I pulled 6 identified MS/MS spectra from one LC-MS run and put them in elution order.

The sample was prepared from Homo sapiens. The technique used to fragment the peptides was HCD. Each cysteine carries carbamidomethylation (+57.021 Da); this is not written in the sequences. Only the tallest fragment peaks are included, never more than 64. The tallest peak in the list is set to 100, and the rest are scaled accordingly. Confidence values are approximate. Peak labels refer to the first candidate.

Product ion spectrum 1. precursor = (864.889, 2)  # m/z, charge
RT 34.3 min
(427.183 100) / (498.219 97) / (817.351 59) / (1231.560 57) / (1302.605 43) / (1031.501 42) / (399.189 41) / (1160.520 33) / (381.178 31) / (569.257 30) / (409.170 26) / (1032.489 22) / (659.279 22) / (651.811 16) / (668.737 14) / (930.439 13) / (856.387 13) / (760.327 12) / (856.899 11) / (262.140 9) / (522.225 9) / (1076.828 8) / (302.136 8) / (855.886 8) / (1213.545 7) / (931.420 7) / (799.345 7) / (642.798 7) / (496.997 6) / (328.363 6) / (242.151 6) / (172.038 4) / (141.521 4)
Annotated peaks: 262.140 y2+, 522.225 y4+, 659.279 y5+, 760.327 y6+, 817.351 y7+, 930.439 y8+, 1031.501 y9+, 1160.520 y10+, 1231.560 y11+, 1302.605 y12+, 651.811 y12++, 427.183 b4+, 498.219 b5+, 569.257 b6+, 799.345 b8+, 1213.545 y11-H2O+, 642.798 y12-H2O++, 409.170 b4-H2O+, 399.189 a4+, 855.886 p-H2O++, 856.387 p-NH3++, 242.151 int(VAA), 302.136 int(AET)
Best match: [Gln->pyro-Glu]-QESVAAETLGTHMEDK - 99%
Calculated monoisotopic mass: 1727.7672 Da
Neutral mass: 1727.763 Da
Residues the ladder does not order: Q1-V4, M13-E14, D15-K16

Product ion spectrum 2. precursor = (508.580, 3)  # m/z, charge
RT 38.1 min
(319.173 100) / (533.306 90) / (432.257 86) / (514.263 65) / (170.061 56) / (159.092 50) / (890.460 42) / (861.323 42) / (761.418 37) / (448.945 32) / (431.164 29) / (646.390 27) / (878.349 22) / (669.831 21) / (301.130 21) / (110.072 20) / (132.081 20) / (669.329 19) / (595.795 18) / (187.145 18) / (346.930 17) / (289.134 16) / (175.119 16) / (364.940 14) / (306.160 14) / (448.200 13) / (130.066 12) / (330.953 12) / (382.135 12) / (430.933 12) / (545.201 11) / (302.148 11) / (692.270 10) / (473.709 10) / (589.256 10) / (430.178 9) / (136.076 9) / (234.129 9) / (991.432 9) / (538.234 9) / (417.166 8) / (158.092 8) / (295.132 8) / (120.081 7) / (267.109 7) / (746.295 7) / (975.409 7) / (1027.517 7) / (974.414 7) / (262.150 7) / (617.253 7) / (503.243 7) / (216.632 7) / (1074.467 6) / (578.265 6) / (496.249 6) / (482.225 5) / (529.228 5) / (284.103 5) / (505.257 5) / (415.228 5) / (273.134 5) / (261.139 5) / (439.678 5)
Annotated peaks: 175.119 y1+, 262.150 y2+, 319.173 y3+, 432.257 y4+, 216.632 y4++, 533.306 y5+, 646.390 y6+, 761.418 y7+, 890.460 y8+, 1027.517 y9+, 514.263 y9++, 595.795 y10++, 669.329 y11++, 878.349 b6+, 439.678 b6++, 991.432 b7+, 158.092 y1-NH3+, 302.148 y3-NH3+, 415.228 y4-NH3+, 505.257 y9-H2O++, 1074.467 b8-H2O+, 306.160 a2+, 267.109 int(HE), 273.134 int(YH-CO), 301.130 int(YH), 382.135 int(HED), 448.200 int(FYH), 545.201 int(YHED), 110.072 H immonium, 120.081 F immonium, 136.076 Y immonium, 159.092 W immonium, 669.831 y11++ 13C
Best match: WFYHEDITLGSR - 99%
Calculated monoisotopic mass: 1522.7205 Da
Neutral mass: 1522.718 Da
Residues the ladder does not order: none

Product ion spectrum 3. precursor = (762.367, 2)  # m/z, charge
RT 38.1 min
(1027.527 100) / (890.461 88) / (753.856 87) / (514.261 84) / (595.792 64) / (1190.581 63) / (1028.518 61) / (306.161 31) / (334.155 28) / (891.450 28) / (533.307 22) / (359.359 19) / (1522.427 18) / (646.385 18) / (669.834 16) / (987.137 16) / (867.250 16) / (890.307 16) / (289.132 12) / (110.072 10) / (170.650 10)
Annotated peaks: 533.307 y5+, 646.385 y6+, 890.461 y8+, 1027.527 y9+, 514.261 y9++, 1190.581 y10+, 595.792 y10++, 334.155 b2+, 306.161 a2+, 753.856 p-NH3++, 110.072 H immonium
Best match: WFYHEDITLGSR - 90%
Calculated monoisotopic mass: 1522.7205 Da
Neutral mass: 1522.719 Da
Residues the ladder does not order: W1-F2, E5-D6, T8-R12

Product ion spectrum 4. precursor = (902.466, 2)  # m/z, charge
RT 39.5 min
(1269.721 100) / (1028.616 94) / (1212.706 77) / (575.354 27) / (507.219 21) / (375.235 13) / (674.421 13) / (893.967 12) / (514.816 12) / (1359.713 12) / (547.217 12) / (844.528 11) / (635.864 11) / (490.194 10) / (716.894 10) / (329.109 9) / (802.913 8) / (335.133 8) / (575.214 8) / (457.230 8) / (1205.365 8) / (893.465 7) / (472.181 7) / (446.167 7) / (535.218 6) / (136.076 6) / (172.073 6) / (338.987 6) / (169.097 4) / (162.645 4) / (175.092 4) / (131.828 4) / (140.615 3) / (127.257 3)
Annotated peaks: 375.235 y3+, 575.354 y5+, 674.421 y6+, 844.528 y8+, 1028.616 y10+, 514.816 y10++, 1212.706 y12+, 1269.721 y13+, 716.894 y14++, 535.218 b5+, 575.214 b6-NH3+, 507.219 a5+, 893.465 p-H2O++, 893.967 p-NH3++, 172.073 int(NG), 335.133 int(NGY), 136.076 Y immonium
Best match: AENGYGPSPSGLVSITVR - 90%
Calculated monoisotopic mass: 1802.9163 Da
Neutral mass: 1802.917 Da
Residues the ladder does not order: A1-G4, P7-S8, P9-S10, G11-L12, S14-I15, T16-R18

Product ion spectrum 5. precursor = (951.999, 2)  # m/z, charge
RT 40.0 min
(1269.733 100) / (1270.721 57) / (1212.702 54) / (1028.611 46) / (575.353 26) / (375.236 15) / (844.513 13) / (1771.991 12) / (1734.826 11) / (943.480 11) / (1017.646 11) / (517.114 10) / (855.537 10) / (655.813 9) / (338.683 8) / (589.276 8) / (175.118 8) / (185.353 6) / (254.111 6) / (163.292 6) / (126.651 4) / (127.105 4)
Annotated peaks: 175.118 y1+, 375.236 y3+, 575.353 y5+, 844.513 y8+, 1028.611 y10+, 1212.702 y12+, 1269.733 y13+, 943.480 p-NH3++
Best match: VAENGYGPSPSGLVSITVR - 90%
Calculated monoisotopic mass: 1901.9847 Da
Neutral mass: 1901.983 Da
Residues the ladder does not order: V1-Y6, P8-S9, P10-S11, G12-V14, S15-I16, T17-V18

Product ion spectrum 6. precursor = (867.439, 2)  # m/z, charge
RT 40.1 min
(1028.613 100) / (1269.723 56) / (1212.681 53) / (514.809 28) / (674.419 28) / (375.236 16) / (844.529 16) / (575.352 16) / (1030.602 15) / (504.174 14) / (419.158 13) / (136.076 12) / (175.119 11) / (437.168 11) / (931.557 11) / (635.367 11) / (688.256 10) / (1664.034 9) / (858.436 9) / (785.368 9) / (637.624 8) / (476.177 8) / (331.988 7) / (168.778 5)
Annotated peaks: 175.119 y1+, 375.236 y3+, 575.352 y5+, 674.419 y6+, 844.529 y8+, 931.557 y9+, 1028.613 y10+, 514.809 y10++, 1212.681 y12+, 1269.723 y13+, 635.367 y13++, 504.174 b5-H2O+, 688.256 b7-H2O+, 858.436 p-H2O++, 136.076 Y immonium
Best match: EN[Deamidated]GYGPSPSGLVSITVR - 99%
Calculated monoisotopic mass: 1732.8632 Da
Neutral mass: 1732.863 Da
Residues the ladder does not order: E1-Y4, P6-S7, G10-L11, S13-I14, T15-V16